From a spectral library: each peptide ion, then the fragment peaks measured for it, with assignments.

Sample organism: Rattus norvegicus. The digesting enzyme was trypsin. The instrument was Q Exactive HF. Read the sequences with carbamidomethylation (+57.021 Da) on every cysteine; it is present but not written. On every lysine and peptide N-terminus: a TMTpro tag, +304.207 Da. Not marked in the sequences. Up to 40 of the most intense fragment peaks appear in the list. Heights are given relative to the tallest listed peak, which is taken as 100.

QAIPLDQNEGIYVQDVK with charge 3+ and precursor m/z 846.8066
617.3940	100 (b3)
451.3197	29 (y1)
793.4737	27 (y4)
504.3099	24 (b2)
665.4153	21 (y3)
550.3882	19 (y2)
1055.6056	18 (y6)
892.5417	15 (y5)
1313.7019	14 (b9)
942.5583	13 (b6)
827.5308	13 (b5)
1350.6766	10
754.3364	9
589.3993	9 (a3)
1070.6167	9 (b7)
136.0755	9 (imm(Y))
776.4471	9 (y4-NH3)
1370.7240	8 (b10)
697.3155	8 (int(PLDQNE))
244.0926	7 (int(DQ))
433.2726	7 (b1)
1353.6985	6 (b10-NH3)
1184.6594	6 (b8)
737.3100	6
454.2293	6 (int(PLDQ))
326.1710	5 (int(PLD))
775.4634	5 (y4-H2O)
568.2730	5 (int(PLDQN))
235.1439	4
301.1140	4 (int(NEG))
839.4255	4
680.2880	3
1189.6628	3
1194.5543	3
1225.7111	3 (y8)
616.3915	3
305.2142	3 (whole tag)
1438.7863	3
230.1700	3
1253.6229	3
How sure: 99%

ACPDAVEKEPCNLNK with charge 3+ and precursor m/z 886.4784
2658.4243	100
2502.3003	97
1049.5734	53 (y6)
2497.2852	41
1608.8518	40 (b9)
2484.2759	22
1453.7310	22
748.3610	22 (b4)
536.2818	19 (b2)
376.2514	17 (b1)
230.1701	16
565.3626	15 (y2)
1479.8118	15 (b8)
451.3197	14 (y1)
1178.6152	14 (y7)
2640.3972	14
305.2144	14 (whole tag)
918.4670	13 (b6)
819.3987	13 (b5)
1910.0656	12 (y11)
2122.1528	11 (y13)
2427.2505	11
1047.5094	10 (b7)
2480.2664	10
1980.9819	9
2208.1106	8
1739.9590	8 (y9)
2283.1780	7
388.2879	7
1708.7847	7
1580.8605	7 (a9)
678.4470	7 (y3)
233.1801	7
1580.8348	6
1323.6924	6
792.4900	6 (y4)
1749.9358	6
2348.1858	6
2343.1667	6
508.2871	6 (a2)
How sure: 99%

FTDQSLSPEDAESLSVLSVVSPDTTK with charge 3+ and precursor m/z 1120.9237
1083.5627	100 (b7)
865.4940	58 (y5)
996.5312	46 (b6)
952.5261	44 (y6)
1051.5944	39 (y7)
1495.7227	17 (b11)
1065.5521	17 (b7-H2O)
542.2089	15 (int(PEDAE))
883.4470	14 (b5)
653.4149	14 (y3)
1624.7657	13 (b12)
342.1291	12 (int(PED))
796.4152	11 (b4)
629.2407	11 (int(PEDAES))
1237.6952	11 (y9)
611.2301	11
978.5204	10 (b6-H2O)
451.3192	10 (y1)
1424.6857	9 (b10)
1309.6587	8 (b9)
668.3572	8 (b3)
811.3459	8
1693.7863	7 (b13-H2O)
413.1664	7 (int(PEDA))
1150.6630	7 (y8)
552.3670	7 (y2)
1711.7955	6 (b13)
1350.7800	6 (y10)
698.2623	5
1606.7533	5 (b12-H2O)
1477.7119	5 (b11-H2O)
1406.6747	5 (b10-H2O)
429.1609	4 (int(SPED))
768.4426	4 (y4)
1893.9012	4 (b15-H2O)
865.4379	4 (b5-H2O)
1806.8694	4 (b14-H2O)
500.1987	4
452.2821	4 (b1)
1875.8914	3
How sure: 99%

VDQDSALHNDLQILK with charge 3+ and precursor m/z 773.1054
1544.8308	100
1388.7096	55
1383.6934	30
1399.6769	15 (b10)
110.0712	13 (imm(H))
1033.5498	13 (b7)
840.4647	11
920.4641	10 (b6)
564.4039	9 (y2)
1067.5729	9
451.3198	9 (y1)
705.3741	8
1640.8182	6 (b12)
1415.7023	6
839.4618	6
677.4882	6 (y3)
1512.7612	5 (b11)
1371.6885	5 (a10)
1366.6743	4
762.3951	4 (b4)
849.4274	4 (b5)
805.5466	4 (y4)
1170.6073	4 (b8)
1069.5669	4
1526.8204	4
2160.1785	3
136.0756	3
230.1701	3
477.2626	3
1147.7008	3 (y7)
175.1188	3
1369.6849	3
902.4512	3 (b6-H2O)
519.3094	3 (b2)
1284.6498	3 (b9)
1315.6686	3
888.4821	3
1284.7609	2 (y8)
918.6306	2 (y5)
2156.1614	2
How sure: 99%

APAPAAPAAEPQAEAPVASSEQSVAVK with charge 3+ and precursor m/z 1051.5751
1151.6389	100 (b10)
783.4680	98 (b6)
1505.8494	51 (y12)
451.3197	46 (y1)
621.4254	46 (y3)
544.3414	32 (b3)
712.4312	30 (b5)
376.2514	26 (b1)
550.3882	24 (y2)
426.1982	23 (int(AEPQ))
1022.5951	22 (b9)
3153.5969	21
807.5258	19 (y5)
226.1185	18 (int(PQ))
951.5582	18 (b8)
297.1557	17 (int(PQA))
1238.6914	16 (y9)
497.2351	16 (int(PQAEA))
369.1767	14 (int(PAAE))
814.4740	14
2997.4741	13
720.4939	13 (y4)
1309.7286	12 (y10)
1647.8654	12 (b15)
1576.8575	10 (parent²⁺)
865.4071	10
935.5840	10 (y6)
776.3950	9
240.1342	9 (int(APA))
1447.7878	8 (b13)
1064.6266	6 (y7)
2993.4648	6
169.0970	6 (int(PA))
138.0549	6
268.1649	6 (int(APV))
1347.6584	6
794.3665	5
337.1507	5
2003.0800	5
169.1334	5
How sure: 99%